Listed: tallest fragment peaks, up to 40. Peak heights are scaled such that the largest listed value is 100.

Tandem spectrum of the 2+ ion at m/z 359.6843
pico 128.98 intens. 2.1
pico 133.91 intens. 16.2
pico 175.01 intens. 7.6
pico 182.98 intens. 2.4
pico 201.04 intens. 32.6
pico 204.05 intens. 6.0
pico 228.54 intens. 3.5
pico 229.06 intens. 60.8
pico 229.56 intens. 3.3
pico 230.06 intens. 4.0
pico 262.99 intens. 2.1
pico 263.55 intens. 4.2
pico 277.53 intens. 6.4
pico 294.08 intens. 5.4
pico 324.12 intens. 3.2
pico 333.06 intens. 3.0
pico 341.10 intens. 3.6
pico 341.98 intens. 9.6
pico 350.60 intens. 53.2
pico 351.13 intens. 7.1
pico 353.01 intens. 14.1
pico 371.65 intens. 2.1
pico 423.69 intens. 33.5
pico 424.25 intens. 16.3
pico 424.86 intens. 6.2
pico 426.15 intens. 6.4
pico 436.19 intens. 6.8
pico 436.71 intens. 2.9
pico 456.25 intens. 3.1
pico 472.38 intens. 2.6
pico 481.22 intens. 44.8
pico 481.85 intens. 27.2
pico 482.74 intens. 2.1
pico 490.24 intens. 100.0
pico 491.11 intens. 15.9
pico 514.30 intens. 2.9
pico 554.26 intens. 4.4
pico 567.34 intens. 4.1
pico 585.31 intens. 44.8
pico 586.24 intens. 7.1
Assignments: no ion series assigned
First choice: unknown
Precursor neutral mass: 717.354 Da

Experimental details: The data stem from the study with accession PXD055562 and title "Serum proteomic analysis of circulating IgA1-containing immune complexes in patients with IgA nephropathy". Organism: Homo sapiens. Enzymatic digestion was performed using trypsin. Instrument for these spectra: LTQ Orbitrap Velos. Fragments were measured at unit resolution, so match them within 0.5 m/z.